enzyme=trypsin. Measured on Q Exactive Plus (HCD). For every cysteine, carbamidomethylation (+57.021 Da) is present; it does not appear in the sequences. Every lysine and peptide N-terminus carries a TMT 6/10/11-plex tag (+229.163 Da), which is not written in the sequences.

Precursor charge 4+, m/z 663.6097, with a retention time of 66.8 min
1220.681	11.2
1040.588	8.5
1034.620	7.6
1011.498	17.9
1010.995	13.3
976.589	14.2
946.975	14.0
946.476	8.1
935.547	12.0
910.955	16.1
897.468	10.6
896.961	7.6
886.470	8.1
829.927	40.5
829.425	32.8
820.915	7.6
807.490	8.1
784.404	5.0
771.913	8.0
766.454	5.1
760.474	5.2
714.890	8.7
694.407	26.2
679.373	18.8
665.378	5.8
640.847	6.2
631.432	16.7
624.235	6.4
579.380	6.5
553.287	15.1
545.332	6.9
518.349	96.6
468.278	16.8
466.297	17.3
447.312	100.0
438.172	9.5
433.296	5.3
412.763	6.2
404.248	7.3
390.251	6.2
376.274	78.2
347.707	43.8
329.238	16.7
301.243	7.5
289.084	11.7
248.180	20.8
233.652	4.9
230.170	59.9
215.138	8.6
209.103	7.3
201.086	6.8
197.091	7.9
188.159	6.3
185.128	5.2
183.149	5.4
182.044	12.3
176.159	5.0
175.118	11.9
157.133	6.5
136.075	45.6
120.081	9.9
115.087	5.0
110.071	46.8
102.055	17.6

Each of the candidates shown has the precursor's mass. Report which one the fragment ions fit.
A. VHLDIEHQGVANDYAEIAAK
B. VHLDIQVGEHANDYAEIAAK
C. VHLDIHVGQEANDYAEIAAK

Option B: VHLDIQVGEHANDYAEIAAK. Count of matched b and y ions: 21 for A, 25 for B and 21 for C.

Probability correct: 99%
Peak labels:
102.055: imm. E
110.071: imm. H
136.075: imm. Y
157.133: IA-CO internal
185.128: IA internal
201.086: AE internal
209.103: HA internal
230.170: tag ion
233.652: b2++
301.243: a1
329.238: b1
347.707: b4++
376.274: y1
404.248: b5++
438.172: HAND internal
447.312: y2
466.297: b2
468.278: b6++
518.349: y3
553.287: b13+++
579.380: b3
631.432: y4
679.373: b10++
694.407: b4
714.890: b11++
760.474: y5
771.913: b12++
807.490: b5
820.915: b13-NH3++
829.425: b13++
829.927: b13++ M+1
910.955: b14++
935.547: b6
946.476: b15++
946.975: b15++ M+1
1010.995: b16++
1011.498: b16++ M+1
1034.620: b7
1220.681: b9